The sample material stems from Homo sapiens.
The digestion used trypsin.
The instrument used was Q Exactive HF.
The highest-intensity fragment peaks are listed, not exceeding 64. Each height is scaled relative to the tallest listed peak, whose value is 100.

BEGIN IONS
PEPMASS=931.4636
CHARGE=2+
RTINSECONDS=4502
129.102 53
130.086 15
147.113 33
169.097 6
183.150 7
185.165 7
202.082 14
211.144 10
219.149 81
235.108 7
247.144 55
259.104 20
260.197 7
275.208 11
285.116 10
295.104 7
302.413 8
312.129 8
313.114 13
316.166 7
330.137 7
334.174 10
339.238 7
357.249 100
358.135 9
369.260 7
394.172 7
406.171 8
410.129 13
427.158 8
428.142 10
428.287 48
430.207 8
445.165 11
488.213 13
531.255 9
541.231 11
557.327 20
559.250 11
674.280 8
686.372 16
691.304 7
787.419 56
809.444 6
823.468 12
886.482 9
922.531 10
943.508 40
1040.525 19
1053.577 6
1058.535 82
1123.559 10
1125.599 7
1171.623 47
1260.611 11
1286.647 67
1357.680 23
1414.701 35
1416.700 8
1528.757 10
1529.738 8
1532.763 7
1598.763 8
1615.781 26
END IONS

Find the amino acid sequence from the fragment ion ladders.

Since the precursor at m/z 931.4636 has charge 2+, its neutral mass is 1860.913 Da.

From a start of water plus a proton (19.018), the y ions read from the C-terminal end:
y1 147.113: +128.095 = K
y2 260.197: +113.084 = L/I
y3 357.249: +97.052 = P
y4 428.287: +71.038 = A
y5 557.327: +129.040 = E
y6 686.372: +129.045 = E
y7 787.419: +101.047 = T
y8 886.482: +99.063 = V
y9 943.508: +57.026 = G
y10 1058.535: +115.027 = possibly D
y11 1171.623: +113.088 = L/I
y12 1286.647: +115.024 = D
y13 1357.680: +71.033 = A
y14 1414.701: +57.021 = G
y15 1528.757: +114.056 = N
y16 1615.781: +87.024 = S
What remains between the final y ion and the whole peptide (MH+)? 246.14 = a gap that could be F + V

b ions: N-terminus first, starting mass one proton (1.007):
b2 247.144: +246.137 = a gap that could be F + V
b3 334.174: +87.030 = S
b ion 691.304: +357.130 = an open gap

That gives <246.137>SNGADL<115.027>GVTEEAPLK; these steps do not settle the rest. L = Leu or Ile.

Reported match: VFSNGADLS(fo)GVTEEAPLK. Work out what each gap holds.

246.137 Da is VF, whose residues add up to 246.137.
115.027 Da is S(fo), whose residues add up to 115.027.
Calculated mass 1860.911 Da; observed 1860.913 Da.

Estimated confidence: probable
Peak labels: {"y3": 357.25, "y10": 1058.54, "a2": 219.15, "y12": 1286.65, "y7": 787.42, "b2": 247.14, "y1-H2O": 129.10, "y4": 428.29, "y11": 1171.62, "y9": 943.51, "y14": 1414.70, "y1": 147.11, "y16": 1615.78, "y13": 1357.68, "int. SNG": 259.10, "y5": 557.33, "y10-H2O": 1040.53, "y6": 686.37, "y1-NH3": 130.09, "int. SN": 202.08, "b5-NH3": 488.21, "b6-NH3": 559.25, "int. PL": 211.14, "b3": 334.17, "y15": 1528.76, "y8": 886.48, "int. NGAD": 358.14, "y16-NH3": 1598.76, "b7-NH3": 674.28, "b4-H2O": 430.21, "int. FSNG": 406.17, "y3-H2O": 339.24, "y2": 260.20, "int. PL-CO": 183.15, "b3-H2O": 316.17, "b7": 691.30, "int. FS": 235.11, "int. AP": 169.10}